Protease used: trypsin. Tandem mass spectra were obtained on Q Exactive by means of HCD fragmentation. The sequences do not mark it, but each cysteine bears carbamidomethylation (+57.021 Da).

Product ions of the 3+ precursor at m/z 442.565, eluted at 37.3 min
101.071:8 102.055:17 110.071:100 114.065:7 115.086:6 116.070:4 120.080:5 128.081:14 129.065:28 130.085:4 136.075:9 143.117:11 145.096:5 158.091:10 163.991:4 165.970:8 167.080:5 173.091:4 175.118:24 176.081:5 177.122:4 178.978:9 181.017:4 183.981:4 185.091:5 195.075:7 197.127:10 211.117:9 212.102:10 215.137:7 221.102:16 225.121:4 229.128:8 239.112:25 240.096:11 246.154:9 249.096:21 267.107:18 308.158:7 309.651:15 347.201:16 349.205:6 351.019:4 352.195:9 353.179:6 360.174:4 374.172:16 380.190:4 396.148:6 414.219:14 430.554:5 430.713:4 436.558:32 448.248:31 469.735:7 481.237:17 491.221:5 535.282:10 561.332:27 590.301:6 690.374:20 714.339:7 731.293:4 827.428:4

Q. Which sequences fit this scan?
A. QQLEHELTTAR (99%)

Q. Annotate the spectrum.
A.
- 175.118: y1
- 246.154: y2
- 347.201: y3
- 448.248: y4
- 561.332: y5
- 690.374: y6
- 827.428: y7
- 414.219: y7++
- 535.282: y9++
- 158.091: y1-NH3
- 469.735: y8-H2O++
- 590.301: y10-H2O++
- 239.112: b2-H2O
- 240.096: b2-NH3
- 352.195: b3-H2O
- 353.179: b3-NH3
- 481.237: b4-H2O
- 309.651: b5-H2O++
- 374.172: b6-H2O++
- 430.713: b7-H2O++
- 101.071: a1
- 229.128: a2
- 436.558: p-H2O+++
- 145.096: TA-CO internal
- 173.091: TA internal
- 197.127: LT-H2O internal
- 215.137: LT internal
- 249.096: EH-H2O internal
- 267.107: EH internal
- 380.190: LEH internal
- 396.148: EHE internal
- 102.055: imm E
- 110.071: imm H

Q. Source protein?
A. Major antigen (Bma-lfi-1.2, A0A4E9EQ38), residues 1794 to 1804 (not unique: other genes encoding it, 1).

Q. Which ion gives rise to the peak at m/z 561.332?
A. m/z 561.332: y5, the last 5 residues (LTTAR), charge 1+.